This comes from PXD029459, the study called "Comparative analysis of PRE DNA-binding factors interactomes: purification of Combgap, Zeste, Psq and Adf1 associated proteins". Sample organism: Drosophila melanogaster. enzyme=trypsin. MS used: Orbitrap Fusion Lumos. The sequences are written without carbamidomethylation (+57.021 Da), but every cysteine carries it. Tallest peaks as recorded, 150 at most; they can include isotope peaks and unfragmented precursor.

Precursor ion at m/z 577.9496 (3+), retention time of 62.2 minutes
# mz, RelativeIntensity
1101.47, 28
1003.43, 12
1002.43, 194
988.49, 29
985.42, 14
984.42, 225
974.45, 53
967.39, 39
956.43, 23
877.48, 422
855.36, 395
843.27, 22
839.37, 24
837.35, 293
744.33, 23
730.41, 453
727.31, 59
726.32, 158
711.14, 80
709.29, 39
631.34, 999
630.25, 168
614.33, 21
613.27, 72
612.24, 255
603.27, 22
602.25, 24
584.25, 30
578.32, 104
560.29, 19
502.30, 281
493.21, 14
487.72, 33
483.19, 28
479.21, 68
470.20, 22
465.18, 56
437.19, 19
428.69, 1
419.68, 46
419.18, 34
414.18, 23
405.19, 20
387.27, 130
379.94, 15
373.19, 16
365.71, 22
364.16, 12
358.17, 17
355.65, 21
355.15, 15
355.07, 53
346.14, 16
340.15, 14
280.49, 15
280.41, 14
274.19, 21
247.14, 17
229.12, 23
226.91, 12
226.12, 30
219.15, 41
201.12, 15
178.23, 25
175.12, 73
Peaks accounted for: 631.34 [y(5)]; 730.41 [y(6)]; 877.48 [y(7)]; 855.36 [b(7)]; 837.35 [b(7)-H2O]; 502.30 [y(4)]; 612.24 [b(5)-H2O]; 984.42 [b(8)-H2O]; 1002.43 [b(8)]; 630.25 [b(5)]; 387.27 [y(3)]; 175.12 [y(1)]; 727.31 [b(6)]; 465.18 [b(4)-H2O]; 419.68 [b(7)-NH3++]; 219.15 [int. FV-CO]; 709.29 [b(6)-H2O]; 419.18 [b(7)-H2O++]; 226.12 [int. PQ]; 483.19 [b(4)]; 229.12 [int. VE]; 365.71 [y(6)++]; 274.19 [y(2)]; 247.14 [int. FV]; 373.19 [int. FPQ]; 355.15 [b(6)-H2O++]; 493.21 [b(8)-NH3++]; 985.42 [b(8)-H2O M+1]; 1003.43 [b(8) M+1]
Sequence: ESEHFPQFVEDLVR (prob. 99%)
Modifications: none | Elemental formula: C78H114N20O25 | Calculated mass: 1730.8264 Da | Share of listed intensity explained: 79% | From protein: Eukaryotic translation initiation factor 3 subunit J (eIF3j, Q7K550) | Location: 152-165 | Species: Drosophila melanogaster